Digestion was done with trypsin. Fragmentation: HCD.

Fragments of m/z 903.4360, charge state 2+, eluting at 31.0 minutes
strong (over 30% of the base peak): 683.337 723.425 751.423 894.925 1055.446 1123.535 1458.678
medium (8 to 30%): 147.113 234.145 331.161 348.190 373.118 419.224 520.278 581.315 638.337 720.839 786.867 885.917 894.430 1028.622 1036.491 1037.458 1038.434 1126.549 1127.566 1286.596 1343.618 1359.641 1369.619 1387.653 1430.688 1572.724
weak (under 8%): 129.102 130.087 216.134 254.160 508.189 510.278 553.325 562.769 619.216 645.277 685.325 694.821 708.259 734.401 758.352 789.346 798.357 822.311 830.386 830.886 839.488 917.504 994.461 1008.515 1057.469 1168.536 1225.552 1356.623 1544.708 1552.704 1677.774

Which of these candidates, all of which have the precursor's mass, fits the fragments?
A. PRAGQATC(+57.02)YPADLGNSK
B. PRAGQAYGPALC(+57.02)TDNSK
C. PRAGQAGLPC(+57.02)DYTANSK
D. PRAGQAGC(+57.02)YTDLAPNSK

Answer: C, PRAGQAGLPC(+57.02)DYTANSK. Matches among the b and y ions: 12 for A, 12 for B, 24 for C and 16 for D.

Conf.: almost certain
Assignments: 129.10 [y1-H2O], 130.09 [y1-NH3], 147.11 [y1], 216.13 [y2-H2O], 234.15 [y2], 254.16 [b2], 331.16 [y3-NH3], 348.19 [y3], 373.12 [int PC(+57.02)D], 419.22 [y4], 510.28 [b5], 520.28 [y5], 581.32 [b6], 638.34 [b7], 683.34 [y6], 685.33 [b13-H2O^2+], 720.84 [b14-H2O^2+], 723.43 [a8], 734.40 [b8-NH3], 751.42 [b8], 786.87 [b15^2+], 798.36 [y7], 830.39 [b16^2+], 830.89 [b16^2+ iso1], 894.43 [precursor-H2O^2+], 894.93 [precursor-NH3^2+], 1008.52 [b10], 1038.43 [y9-NH3], 1055.45 [y9], 1123.54 [b11], 1168.54 [y10], 1225.55 [y11], 1286.60 [b12], 1359.64 [a13], 1369.62 [b13-H2O], 1387.65 [b13], 1430.69 [a14], 1458.68 [b14], 1552.70 [y15], 1572.72 [b15]